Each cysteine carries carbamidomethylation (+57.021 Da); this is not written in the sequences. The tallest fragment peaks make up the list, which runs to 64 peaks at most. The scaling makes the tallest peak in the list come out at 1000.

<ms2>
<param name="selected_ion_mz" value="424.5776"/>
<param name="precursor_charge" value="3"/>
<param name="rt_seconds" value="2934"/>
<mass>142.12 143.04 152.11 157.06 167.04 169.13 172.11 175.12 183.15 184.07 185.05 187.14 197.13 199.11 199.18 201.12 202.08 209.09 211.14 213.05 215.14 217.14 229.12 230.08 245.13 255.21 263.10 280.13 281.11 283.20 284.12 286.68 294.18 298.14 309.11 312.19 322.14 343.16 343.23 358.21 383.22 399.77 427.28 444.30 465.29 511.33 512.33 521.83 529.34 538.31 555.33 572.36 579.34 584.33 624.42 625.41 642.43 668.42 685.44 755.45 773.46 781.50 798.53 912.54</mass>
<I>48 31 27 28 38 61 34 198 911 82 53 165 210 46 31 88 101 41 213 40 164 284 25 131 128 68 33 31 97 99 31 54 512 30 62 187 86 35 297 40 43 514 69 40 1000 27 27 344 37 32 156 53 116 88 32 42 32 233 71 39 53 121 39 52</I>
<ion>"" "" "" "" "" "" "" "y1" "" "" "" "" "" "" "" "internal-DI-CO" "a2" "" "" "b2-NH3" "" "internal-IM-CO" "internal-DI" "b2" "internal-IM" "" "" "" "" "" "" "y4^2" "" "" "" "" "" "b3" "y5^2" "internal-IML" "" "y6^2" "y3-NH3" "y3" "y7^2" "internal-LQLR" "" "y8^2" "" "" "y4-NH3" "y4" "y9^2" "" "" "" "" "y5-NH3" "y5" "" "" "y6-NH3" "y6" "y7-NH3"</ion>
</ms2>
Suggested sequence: NDIMLLQLRR, high, 99%
Modified residues: none | Theoretical neutral mass: 1270.7180 Da | Mass error: -5.5 ppm | Source protein: Cathepsin G (Ctsg, P28293) | Species: Mus musculus | Neutral mass: 1270.711 Da

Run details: Organism of origin: Mus musculus. Sample details: material: neutrophils; treatment: fMLP; bait GST-Rac1-G15A; extract: GST-Rac1-G15A pull-down, high-pH reversed-phase fractions. Cleaved with trypsin. Acquisition: HCD on Orbitrap Fusion Lumos.